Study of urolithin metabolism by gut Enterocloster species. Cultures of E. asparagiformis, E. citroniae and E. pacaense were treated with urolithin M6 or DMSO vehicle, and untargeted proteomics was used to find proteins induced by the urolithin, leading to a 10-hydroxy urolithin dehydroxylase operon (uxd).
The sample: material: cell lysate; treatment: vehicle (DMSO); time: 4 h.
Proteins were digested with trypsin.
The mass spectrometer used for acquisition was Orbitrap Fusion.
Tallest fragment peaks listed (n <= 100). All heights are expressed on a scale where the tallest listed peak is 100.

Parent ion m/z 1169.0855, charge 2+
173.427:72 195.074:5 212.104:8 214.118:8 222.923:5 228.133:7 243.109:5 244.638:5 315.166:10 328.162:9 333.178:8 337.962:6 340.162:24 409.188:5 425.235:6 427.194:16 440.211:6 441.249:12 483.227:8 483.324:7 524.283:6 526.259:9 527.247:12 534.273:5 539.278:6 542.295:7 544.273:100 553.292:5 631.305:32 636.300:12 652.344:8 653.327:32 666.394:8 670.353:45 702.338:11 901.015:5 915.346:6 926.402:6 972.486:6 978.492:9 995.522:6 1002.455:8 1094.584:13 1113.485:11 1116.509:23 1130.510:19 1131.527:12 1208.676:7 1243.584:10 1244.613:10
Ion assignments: 212.104 is int(PN), 214.118 is b2+, 228.133 is int(NL), 243.109 is int(NQ), 315.166 is y3-H2O+, 328.162 is b3+, 333.178 is y3+, 340.162 is int(PNQ), 427.194 is int(SPNQ), 441.249 is b4+, 524.283 is b5-H2O+, 526.259 is y5-H2O+, 527.247 is y5-NH3+, 542.295 is b5+, 544.273 is y5+, 631.305 is y6+, 652.344 is b7-H2O+, 653.327 is b7-NH3+, 670.353 is b7+, 702.338 is y7+, 978.492 is b10-NH3+, 995.522 is b10+, 1002.455 is y10+, 1094.584 is b11+, 1113.485 is y12-NH3+, 1130.510 is y12+, 1243.584 is y13+
Rank 1: NVNLTGAPDIVIGANGEASPNQSV - 99%
Mods: none
Molecular formula: C98H161N29O37
Error: -1.9 ppm
Cleavages seen: 13 of 23
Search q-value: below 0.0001
Residues the ladder does not order: N1-V2, G6-A7, P8-I10, G13-A14, N15-E17, P20-N21, Q22-V24